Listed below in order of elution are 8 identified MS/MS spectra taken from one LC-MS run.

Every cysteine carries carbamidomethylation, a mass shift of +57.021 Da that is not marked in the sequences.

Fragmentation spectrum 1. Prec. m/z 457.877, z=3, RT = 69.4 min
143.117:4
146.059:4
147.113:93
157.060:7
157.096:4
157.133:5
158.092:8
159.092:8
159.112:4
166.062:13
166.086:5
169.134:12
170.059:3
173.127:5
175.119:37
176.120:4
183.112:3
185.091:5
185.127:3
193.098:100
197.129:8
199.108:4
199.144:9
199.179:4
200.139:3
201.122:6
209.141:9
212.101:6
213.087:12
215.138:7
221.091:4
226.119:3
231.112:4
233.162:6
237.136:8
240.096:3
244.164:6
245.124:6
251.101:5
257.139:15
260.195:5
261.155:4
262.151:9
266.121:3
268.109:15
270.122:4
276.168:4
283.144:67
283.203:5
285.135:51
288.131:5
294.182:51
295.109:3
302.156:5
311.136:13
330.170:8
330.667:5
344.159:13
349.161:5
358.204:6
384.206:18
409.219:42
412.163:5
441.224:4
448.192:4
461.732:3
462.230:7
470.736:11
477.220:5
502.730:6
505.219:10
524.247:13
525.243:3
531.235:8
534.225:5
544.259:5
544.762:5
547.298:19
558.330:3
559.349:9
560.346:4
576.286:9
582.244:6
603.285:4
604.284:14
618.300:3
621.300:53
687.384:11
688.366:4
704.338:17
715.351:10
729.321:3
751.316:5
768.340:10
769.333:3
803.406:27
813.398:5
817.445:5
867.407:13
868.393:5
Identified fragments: y1 at 175.12; y2 at 262.15; y3 at 409.22; y4 at 524.25; y5 at 621.30; y6 at 768.34; y7 at 867.41; y8^2+ at 502.73; b2 at 221.09; b4 at 505.22; b5 at 604.28; b6 at 751.32; y1-NH3 at 158.09; y2-NH3 at 245.12; y5-H2O at 603.29; y6-CH4SO at 704.34; y7-CH4SO at 803.41; y8-CH4SO^2+ at 470.74; a2 at 193.10; internal FHV at 384.21; internal FHVM[Oxidation] at 531.24; y1 iso1 at 176.12
Peptide call: GYFHVM[Oxidation]PDFSR
How sure: 99%
PTMs: oxidation on M6
Protein: DUF1907 domain-containing protein (101745847, A0A8R2QUA0)
Protein's organism: Bombyx mori

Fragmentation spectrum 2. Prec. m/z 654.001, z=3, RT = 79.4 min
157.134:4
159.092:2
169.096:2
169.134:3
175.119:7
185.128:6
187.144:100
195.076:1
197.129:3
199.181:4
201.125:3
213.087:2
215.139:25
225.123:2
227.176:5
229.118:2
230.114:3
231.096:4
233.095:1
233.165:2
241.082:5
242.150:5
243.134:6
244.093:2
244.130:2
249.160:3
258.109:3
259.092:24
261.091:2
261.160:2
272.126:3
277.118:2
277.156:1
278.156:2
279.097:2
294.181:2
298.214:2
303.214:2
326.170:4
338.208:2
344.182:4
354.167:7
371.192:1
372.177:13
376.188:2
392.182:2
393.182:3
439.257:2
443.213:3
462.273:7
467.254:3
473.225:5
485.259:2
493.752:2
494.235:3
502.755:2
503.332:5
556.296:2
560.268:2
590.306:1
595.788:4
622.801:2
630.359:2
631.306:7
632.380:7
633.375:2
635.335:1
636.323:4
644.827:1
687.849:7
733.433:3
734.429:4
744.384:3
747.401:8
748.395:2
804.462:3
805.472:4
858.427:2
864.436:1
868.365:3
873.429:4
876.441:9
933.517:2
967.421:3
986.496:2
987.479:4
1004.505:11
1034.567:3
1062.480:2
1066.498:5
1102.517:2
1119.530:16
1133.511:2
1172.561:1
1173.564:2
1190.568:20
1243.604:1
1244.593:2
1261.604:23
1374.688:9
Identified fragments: y2 at 303.21; y4 at 503.33; y5 at 632.38; y6 at 747.40; y7 at 876.44; y8 at 1004.51; y8^2+ at 502.76; y9 at 1119.53; y9^2+ at 560.27; y10 at 1190.57; y10^2+ at 595.79; y11 at 1261.60; y11^2+ at 631.31; y12 at 1374.69; y12^2+ at 687.85; y13^2+ at 744.38; y15^2+ at 873.43; b2 at 215.14; b3 at 344.18; b4 at 473.23; y7-H2O at 858.43; y8-H2O at 986.50; y8-NH3 at 987.48; y8-H2O^2+ at 493.75; y10-H2O at 1172.56; y11-H2O at 1243.60; b2-H2O at 197.13; b3-H2O at 326.17; a2 at 187.14; internal LA-CO at 157.13; internal LA at 185.13; internal IL-CO at 199.18; internal SL at 201.13; internal IE-H2O at 225.12; internal IL at 227.18; internal QE-CO at 230.11; internal EE-CO at 231.10; internal EE-H2O at 241.08; internal IE at 243.13; internal DQ at 244.09; internal QE at 258.11; internal EE at 259.09; internal ILA at 298.21; internal IEE-H2O at 354.17; internal LAAD at 371.19; internal IEE at 372.18; internal IEEI at 485.26; y10-H2O iso1 at 1173.56
Peptide call: TIEEILAADQEDESLRK
How sure: 99%
PTMs: none

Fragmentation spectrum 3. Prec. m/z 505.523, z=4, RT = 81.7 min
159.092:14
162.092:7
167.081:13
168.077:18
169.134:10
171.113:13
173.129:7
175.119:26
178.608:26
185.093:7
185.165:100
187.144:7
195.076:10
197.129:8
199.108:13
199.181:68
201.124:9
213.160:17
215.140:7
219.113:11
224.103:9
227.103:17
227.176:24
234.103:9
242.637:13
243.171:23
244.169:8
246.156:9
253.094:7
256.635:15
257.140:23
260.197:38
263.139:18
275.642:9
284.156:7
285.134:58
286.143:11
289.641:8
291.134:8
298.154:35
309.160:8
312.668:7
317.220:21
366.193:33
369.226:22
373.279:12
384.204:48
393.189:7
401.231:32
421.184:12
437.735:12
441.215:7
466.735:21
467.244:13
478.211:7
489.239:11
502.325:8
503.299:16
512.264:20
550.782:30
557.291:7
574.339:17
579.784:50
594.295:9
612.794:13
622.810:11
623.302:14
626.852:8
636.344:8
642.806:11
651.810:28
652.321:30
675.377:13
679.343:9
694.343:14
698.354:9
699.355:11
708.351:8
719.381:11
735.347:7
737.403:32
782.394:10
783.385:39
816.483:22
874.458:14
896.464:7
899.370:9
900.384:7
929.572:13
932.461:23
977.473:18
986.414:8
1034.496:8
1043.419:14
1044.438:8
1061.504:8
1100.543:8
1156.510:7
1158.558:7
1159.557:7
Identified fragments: y2 at 260.20; y3 at 373.28; y3^2+ at 187.14; y4 at 502.33; y7 at 816.48; y8 at 929.57; y11^2+ at 626.85; y12^2+ at 675.38; b2 at 285.13; b3 at 384.20; b4 at 512.26; b4^2+ at 256.64; y2-NH3 at 243.17; b3-H2O at 366.19; b5-H2O^2+ at 298.15; b6-H2O at 652.32; a2 at 257.14; internal PADH at 421.18
Peptide call: HFVQTGPADHLSNLEILK
How sure: 99%
PTMs: none
Protein: Prostamide/prostaglandin F synthase (A0A8R2HLT8)
Protein's organism: Bombyx mori

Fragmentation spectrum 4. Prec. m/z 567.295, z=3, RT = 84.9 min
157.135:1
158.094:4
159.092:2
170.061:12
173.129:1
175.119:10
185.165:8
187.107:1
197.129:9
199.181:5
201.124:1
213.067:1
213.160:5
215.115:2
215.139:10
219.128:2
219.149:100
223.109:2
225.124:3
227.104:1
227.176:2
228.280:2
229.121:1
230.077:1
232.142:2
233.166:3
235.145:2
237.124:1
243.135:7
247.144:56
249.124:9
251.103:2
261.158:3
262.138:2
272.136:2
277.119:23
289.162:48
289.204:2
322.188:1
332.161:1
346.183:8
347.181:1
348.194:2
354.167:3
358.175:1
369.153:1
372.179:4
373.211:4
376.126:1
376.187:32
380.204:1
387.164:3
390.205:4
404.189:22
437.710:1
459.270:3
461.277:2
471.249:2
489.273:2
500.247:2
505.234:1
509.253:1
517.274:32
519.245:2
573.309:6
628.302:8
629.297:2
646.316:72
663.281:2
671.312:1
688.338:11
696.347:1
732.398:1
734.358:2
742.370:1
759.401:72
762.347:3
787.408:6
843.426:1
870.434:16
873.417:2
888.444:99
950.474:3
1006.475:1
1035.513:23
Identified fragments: y1 at 175.12; y2 at 289.16; y3 at 346.18; y4 at 459.27; y5 at 573.31; y6 at 688.34; y7 at 787.41; y8 at 950.47; b2 at 213.16; y1-NH3 at 158.09; y2-NH3 at 272.14; y6-NH3 at 671.31; b7-H2O at 732.40; a2 at 185.17
Peptide call: IVVSYSTYVDNIGNR
How sure: 90%
PTMs: none
Protein: Insulin-related peptide binding protein (733013, Q1HPN0)
Protein's organism: Bombyx mori
Further peaks fit a co-eluting peptide: VFEIEIDGGR/2 at m/z 567.79, with y2 at 232.14; b2 at 247.14; b3 at 376.19; y4 at 404.19; b4 at 489.27; y5 at 517.27; y6 at 646.32; y7 at 759.40; y8 at 888.44; y9 at 1035.51

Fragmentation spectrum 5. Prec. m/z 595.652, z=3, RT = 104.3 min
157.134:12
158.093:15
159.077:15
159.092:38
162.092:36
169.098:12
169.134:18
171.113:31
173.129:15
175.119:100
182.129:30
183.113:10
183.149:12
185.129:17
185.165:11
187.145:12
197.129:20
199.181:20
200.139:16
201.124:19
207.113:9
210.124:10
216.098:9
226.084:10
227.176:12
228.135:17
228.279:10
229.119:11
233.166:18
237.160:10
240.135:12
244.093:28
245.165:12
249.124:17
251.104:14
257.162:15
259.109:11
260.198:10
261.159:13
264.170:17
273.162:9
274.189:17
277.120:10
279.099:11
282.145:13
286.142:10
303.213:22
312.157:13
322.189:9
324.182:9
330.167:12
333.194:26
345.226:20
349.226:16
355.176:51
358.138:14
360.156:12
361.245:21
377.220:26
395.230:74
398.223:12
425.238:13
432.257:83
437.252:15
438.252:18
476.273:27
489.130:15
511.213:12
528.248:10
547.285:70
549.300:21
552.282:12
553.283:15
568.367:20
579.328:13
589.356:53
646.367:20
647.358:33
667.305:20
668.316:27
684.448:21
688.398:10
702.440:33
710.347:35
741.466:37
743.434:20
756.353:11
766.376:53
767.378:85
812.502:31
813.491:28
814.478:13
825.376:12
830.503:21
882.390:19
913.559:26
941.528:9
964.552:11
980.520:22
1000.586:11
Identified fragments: y2 at 260.20; y3 at 361.25; y4 at 476.27; y5 at 589.36; y6 at 702.44; y7 at 830.50; b2 at 171.11; b3 at 286.14; b5 at 528.25; b7 at 756.35; y8-NH3 at 941.53; b5-NH3 at 511.21
Peptide call: GIDQNLDAQQIIDTLK
How sure: 90%
PTMs: none
Protein: Cellular retinaldehyde-binding protein (732889, Q1HQ95)
Protein's organism: Bombyx mori

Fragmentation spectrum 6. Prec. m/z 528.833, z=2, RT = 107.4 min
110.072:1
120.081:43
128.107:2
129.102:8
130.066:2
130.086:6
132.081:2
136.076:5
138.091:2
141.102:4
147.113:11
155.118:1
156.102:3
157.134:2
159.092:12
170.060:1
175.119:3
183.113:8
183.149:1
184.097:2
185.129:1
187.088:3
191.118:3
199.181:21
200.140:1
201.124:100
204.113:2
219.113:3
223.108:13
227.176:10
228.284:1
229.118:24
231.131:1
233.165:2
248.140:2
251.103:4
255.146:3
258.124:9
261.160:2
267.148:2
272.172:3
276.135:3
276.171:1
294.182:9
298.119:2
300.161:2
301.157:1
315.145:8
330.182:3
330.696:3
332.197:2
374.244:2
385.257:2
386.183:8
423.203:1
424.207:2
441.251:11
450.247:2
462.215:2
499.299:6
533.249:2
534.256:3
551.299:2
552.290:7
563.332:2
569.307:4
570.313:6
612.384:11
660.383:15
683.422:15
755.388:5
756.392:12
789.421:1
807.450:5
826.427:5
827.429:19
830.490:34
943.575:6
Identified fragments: y1 at 175.12; y2 at 272.17; y3 at 385.26; y4 at 499.30; y5 at 612.38; y6 at 683.42; y7 at 830.49; y8 at 943.58; b2 at 227.18; b3 at 374.24; y2-NH3 at 255.15; a2 at 199.18; internal LFA at 332.20; imm F at 120.08
Peptide call: ILFALNLPR
How sure: 99%
PTMs: none
Protein: Trafficking protein particle complex subunit 11 domain-containing protein (101737445, A0A8R1WHG3)
Protein's organism: Bombyx mori
Further peaks fit a co-eluting peptide: DLAWQFFK/2 at m/z 527.77, with y1 at 147.11; b2 at 229.12; y2 at 294.18; y3 at 441.25; y4 at 569.31; y5 at 755.39; y6 at 826.43

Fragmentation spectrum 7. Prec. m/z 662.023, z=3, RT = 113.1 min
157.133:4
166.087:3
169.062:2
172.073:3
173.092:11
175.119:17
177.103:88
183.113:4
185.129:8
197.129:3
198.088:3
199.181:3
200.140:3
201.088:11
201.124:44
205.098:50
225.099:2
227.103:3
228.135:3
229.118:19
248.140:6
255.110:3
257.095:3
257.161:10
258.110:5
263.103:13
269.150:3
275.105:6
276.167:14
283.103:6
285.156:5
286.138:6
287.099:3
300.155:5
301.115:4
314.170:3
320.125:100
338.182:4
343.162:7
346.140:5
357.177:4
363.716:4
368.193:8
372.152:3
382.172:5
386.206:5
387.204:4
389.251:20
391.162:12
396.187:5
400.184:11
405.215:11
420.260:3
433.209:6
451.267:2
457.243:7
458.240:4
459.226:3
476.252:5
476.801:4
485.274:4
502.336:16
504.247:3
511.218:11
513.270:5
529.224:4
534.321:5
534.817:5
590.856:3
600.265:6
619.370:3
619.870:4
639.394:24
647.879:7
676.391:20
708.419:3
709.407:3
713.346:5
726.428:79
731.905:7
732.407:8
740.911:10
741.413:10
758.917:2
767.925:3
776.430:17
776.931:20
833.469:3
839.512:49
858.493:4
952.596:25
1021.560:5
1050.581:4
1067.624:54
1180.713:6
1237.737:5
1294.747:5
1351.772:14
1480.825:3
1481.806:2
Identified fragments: y1 at 175.12; y2 at 276.17; y3 at 389.25; y4 at 502.34; y5 at 639.39; y6 at 726.43; y6^2+ at 363.72; y7 at 839.51; y7^2+ at 420.26; y8 at 952.60; y8^2+ at 476.80; y9 at 1067.62; y9^2+ at 534.32; y10 at 1180.71; y10^2+ at 590.86; y11 at 1237.74; y11^2+ at 619.37; y12 at 1294.75; y12^2+ at 647.88; y13 at 1351.77; y13^2+ at 676.39; y14 at 1480.83; y14^2+ at 740.91; y15^2+ at 776.43; b2 at 205.10; b3 at 320.13; b4 at 433.21; b5 at 504.25; y6-H2O at 708.42; y6-NH3 at 709.41; y14-H2O^2+ at 731.91; a2 at 177.10; a4 at 405.22; a5 at 476.25; internal IA-CO at 157.13; internal GGG at 172.07; internal AE-CO at 173.09; internal IS-H2O at 183.11; internal IA at 185.13; internal AE at 201.09; internal IS at 201.12; internal SH at 225.10; internal GGI at 228.14; internal DI at 229.12; internal AEG at 258.11; internal FD at 263.10; internal GGGI at 285.16; internal GID at 286.14; internal DIA at 300.16; internal EGGG at 301.12; internal IAE at 314.17; internal ISH at 338.18; internal GGID at 343.16; internal LISH at 451.27; y9^2+ iso1 at 534.82; y11^2+ iso1 at 619.87; y14-H2O^2+ iso1 at 732.41; y14^2+ iso1 at 741.41; y15^2+ iso1 at 776.93
Peptide call: GFDIAEGGGIDLISHIITR
How sure: 99%
PTMs: none

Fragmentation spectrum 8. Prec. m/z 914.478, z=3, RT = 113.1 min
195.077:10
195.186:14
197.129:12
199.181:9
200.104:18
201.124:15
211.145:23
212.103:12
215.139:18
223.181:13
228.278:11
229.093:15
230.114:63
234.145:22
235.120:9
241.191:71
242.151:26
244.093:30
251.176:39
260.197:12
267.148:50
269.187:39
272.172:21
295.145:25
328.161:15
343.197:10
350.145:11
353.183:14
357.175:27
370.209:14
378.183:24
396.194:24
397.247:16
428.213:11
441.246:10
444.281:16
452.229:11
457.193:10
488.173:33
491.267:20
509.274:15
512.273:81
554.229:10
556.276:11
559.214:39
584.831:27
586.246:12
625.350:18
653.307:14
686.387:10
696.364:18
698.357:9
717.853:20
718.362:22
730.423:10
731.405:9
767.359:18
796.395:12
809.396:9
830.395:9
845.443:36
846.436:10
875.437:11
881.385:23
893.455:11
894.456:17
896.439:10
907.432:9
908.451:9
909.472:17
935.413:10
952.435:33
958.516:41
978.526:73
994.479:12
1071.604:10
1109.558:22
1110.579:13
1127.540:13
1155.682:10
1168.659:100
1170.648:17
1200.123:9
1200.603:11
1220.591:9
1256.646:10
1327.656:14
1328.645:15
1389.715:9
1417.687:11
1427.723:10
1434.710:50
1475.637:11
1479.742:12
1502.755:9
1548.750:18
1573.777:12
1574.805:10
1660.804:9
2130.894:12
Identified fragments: y2 at 260.20; y6 at 730.42; y7 at 845.44; y8 at 958.52; y9 at 1071.60; y10 at 1168.66; y10^2+ at 584.83; b2 at 295.15; b3 at 396.19; b4 at 509.27; b13 at 1502.76; b14 at 1573.78; b3-H2O at 378.18; b4-H2O at 491.27; b11-H2O at 1256.65; a2 at 267.15; internal VNN at 328.16; internal PHD at 350.15; internal NEI at 357.18; internal PHDFGV at 653.31
Peptide call: FFTLIPHDFGVNNAPLLDNNEIIK
How sure: 90%
PTMs: none

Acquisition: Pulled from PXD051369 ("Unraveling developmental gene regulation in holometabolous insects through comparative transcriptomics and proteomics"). Source organism: Bombyx mori. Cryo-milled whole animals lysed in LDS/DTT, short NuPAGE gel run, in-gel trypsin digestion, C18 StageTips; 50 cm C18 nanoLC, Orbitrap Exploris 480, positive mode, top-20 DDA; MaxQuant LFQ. Sample details: material: whole animal; time: egg, freshly laid (white); stage: egg. Digestion was done with trypsin. Data were collected with HCD fragmentation on Orbitrap Exploris 480.